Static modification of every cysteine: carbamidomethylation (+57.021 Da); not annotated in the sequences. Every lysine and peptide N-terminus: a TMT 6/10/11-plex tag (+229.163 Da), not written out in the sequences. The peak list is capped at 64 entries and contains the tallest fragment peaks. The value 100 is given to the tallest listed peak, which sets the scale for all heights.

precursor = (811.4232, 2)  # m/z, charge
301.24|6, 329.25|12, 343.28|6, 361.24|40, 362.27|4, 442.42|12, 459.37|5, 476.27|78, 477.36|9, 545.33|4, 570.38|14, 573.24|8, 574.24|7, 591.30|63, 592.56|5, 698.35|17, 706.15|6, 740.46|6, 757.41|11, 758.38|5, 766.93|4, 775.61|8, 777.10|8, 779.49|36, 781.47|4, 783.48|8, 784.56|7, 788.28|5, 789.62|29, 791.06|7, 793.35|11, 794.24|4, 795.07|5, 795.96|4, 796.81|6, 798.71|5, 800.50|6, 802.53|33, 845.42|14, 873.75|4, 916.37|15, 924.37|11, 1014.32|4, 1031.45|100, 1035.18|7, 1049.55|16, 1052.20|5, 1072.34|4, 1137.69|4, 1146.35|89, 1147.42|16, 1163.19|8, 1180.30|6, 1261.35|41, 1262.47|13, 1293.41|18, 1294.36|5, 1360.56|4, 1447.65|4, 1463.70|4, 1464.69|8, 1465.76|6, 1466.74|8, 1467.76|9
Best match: VLQQFADN[+0.9840]DVSR
P(correct): 99%
PTMs: deamidation on N8 | Formula: C67[13C]4H113N18[15N]O24 | Calculated mass: 1620.8310 Da | Cleavages seen: 11 of 11 | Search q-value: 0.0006 | Species: Homo sapiens | Measured neutral mass: 1620.832 Da | Order not fixed by the main ion series: none
Peak annotations: y(3) (361.24) | y(4) (476.27) | y(5) (591.30) | y(6) (706.15) | y(7) (777.10) | y(8) (924.37) | y(11) (1293.41) | b(1) (329.25) | b(2) (442.42) | b(3) (570.38) | b(4) (698.35) | b(5) (845.42) | b(6) (916.37) | b(7) (1031.45) | b(8) (1146.35) | b(9) (1261.35) | b(10) (1360.56) | b(11) (1447.65) | y(3)-H2O (343.28) | y(5)-H2O (573.24) | a(1) (301.24) | prec-H2O++ (802.53) | y(3) isotope (362.27) | y(4) isotope (477.36) | b(8) isotope (1147.42) | b(9) isotope (1262.47) | y(11) isotope (1294.36)

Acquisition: The sample was obtained from Homo sapiens. Recorded for this sample: run type: fraction series; material: hiPSC-derived pancreatic endocrine cells and adult pancreatic islets (mixed in TMT pool); extract: basic pH reversed-phase peptide fraction. Digestion: trypsin. How were the spectra acquired? On Orbitrap Fusion, using CID. The fragment scans are low resolution (about ±0.5 m/z).